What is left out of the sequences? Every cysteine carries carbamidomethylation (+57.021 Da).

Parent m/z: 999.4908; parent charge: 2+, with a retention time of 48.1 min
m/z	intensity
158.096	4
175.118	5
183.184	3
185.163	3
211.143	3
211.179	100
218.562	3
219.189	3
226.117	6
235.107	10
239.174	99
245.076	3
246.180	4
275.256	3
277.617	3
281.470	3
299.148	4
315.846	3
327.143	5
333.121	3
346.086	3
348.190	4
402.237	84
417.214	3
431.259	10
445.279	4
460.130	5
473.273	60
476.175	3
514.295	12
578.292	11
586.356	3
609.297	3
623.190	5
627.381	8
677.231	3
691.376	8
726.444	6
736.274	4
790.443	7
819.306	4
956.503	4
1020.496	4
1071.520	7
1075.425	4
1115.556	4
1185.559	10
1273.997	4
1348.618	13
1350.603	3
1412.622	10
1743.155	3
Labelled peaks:
mz,ion
246.180,y2
431.259,y4
578.292,y5
691.376,y6
790.443,y7
1020.496,y9
1412.622,y12
239.174,b2
402.237,b3
473.273,b4
586.356,b5
514.295,y5-CH4SO
627.381,y6-CH4SO
726.444,y7-CH4SO
956.503,y9-CH4SO
1071.520,y10-CH4SO
1185.559,y11-CH4SO
211.179,a2
445.279,a4
235.107,internal-YA
333.121,internal-M(+15.99)NA
346.086,internal-DDD
348.190,internal-IYA
460.130,internal-NDDD
Candidate sequences:
  (+26.02)-VIYAIYNDDDVLM(+15.99)NAVK - high
Modifications: an acetaldehyde adduct on the N-terminus and oxidation on M13
Explained intensity: 81%
Cleavages seen: 10 of 16
From protein: Quinol:cytochrome c oxidoreductase membrane protein (Fjoh_1637, A5FJF4)
Residues: 5-21
Observed mass: 1996.967 Da

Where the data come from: Material from Flavobacterium johnsoniae UW101 was analysed. The sample: strain: UW101; material: soluble fraction; extract: SDS-PAGE gel bands, trypsin digest. Enzyme used for proteolysis: trypsin. Acquisition was done on Orbitrap Fusion Lumos.